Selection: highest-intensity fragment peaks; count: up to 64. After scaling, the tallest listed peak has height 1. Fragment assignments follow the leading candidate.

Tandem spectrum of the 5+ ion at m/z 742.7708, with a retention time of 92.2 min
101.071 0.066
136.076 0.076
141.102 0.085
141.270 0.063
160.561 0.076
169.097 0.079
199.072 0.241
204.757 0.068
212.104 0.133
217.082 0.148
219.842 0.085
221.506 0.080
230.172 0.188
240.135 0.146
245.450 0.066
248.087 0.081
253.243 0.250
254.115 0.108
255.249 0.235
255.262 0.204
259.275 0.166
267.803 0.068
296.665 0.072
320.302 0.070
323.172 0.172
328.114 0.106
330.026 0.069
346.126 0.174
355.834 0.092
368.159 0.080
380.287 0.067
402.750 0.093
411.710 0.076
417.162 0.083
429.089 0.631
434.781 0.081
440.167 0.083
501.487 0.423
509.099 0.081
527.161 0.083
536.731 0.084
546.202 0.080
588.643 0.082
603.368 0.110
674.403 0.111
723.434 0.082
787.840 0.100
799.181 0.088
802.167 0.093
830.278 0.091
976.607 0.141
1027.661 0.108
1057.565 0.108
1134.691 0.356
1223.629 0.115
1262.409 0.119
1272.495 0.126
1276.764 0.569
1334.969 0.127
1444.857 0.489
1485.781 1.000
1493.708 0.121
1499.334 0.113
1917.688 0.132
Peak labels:
101.071  imm. Q
199.072  b2-H2O
217.082  b2
230.172  intact tag
240.135  internal-PAA
323.172  internal-QPP
328.114  b3-H2O
346.126  b3
417.162  b4
546.202  b5
603.368  y8 2+
674.403  y10 2+
1134.691  y7
1276.764  y9
1444.857  y11
Likeliest peptide: [Acetyl]-SSEAETQQQPPQPAADAESPSSPAAAASAGDK[TMT6plex]K[TMT6plex]
Posterior probability: 0.90
Modifications: acetylation on the N-terminus, a TMT 6/10/11-plex tag on K32 and a TMT 6/10/11-plex tag on K33
Formula: C149[13C]8H251N41[15N]2O60
Calculated monoisotopic mass: 3708.8121 Da
Precursor mass error: +1.5 ppm
Backbone bonds with an ion: 9 of 32
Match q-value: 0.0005
Source protein: Y box binding protein 1 (A0A3Q2DM49)
Position in protein: 2-34
Species: Cyprinodon variegatus
Neutral mass: 3708.818 Da

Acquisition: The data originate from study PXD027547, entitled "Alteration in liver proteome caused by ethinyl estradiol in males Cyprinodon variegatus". This sample is of Cyprinodon variegatus origin. The sample: run type: fraction series; material: liver; sex: male; TMT mix: 5 ethinyl estradiol 100 ng/L pools and 5 solvent control (DMSO) pools; time: 7 days exposure. Proteolysis: trypsin. The instrument used was LTQ Orbitrap Elite.